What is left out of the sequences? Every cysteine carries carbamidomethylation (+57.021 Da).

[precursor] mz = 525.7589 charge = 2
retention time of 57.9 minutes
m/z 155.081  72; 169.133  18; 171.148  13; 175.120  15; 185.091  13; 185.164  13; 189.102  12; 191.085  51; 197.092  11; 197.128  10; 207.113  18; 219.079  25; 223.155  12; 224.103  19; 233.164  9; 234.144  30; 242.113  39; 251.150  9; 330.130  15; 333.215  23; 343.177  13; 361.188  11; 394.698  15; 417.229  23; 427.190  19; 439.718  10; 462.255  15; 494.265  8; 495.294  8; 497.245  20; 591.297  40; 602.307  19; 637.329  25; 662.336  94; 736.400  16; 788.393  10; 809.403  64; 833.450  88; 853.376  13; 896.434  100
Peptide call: GPSFAEEVSK (99%)
Modifications: none; Theoretical neutral mass: 1049.5029 Da; Error: +0.3 ppm; Matched intensity: 53%; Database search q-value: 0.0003; From protein: Glycerol-3-phosphate dehydrogenase [NAD(P)+] (gpsA, O67555); Organism: Aquifex aeolicus; Observed mass: 1049.503 Da; Cleavage: one end was not made by the enzyme; Stretches of unproven order: S9-K10
Peak annotations: 234.14 -> y2; 333.22 -> y3; 462.26 -> y4; 591.30 -> y5; 662.34 -> y6; 809.40 -> y7; 896.43 -> y8; 497.25 -> y9^2; 155.08 -> b2; 242.11 -> b3; 439.72 -> y8-H2O^2; 224.10 -> b3-H2O; 185.09 -> internal PS; 330.13 -> internal AEE

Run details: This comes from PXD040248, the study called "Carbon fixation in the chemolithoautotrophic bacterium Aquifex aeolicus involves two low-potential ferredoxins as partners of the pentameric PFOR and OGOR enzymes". The analysed material came from Aquifex aeolicus. Sample details: strain: VF5; material: cells; medium: SME mineral medium with thiosulfate under H2/CO2; time: late exponential phase; extract: total protein extract (5% SDS), S-Trap digestion. Digestion protease: trypsin. Mass spectrometer: Q Exactive. Fragmentation method: HCD.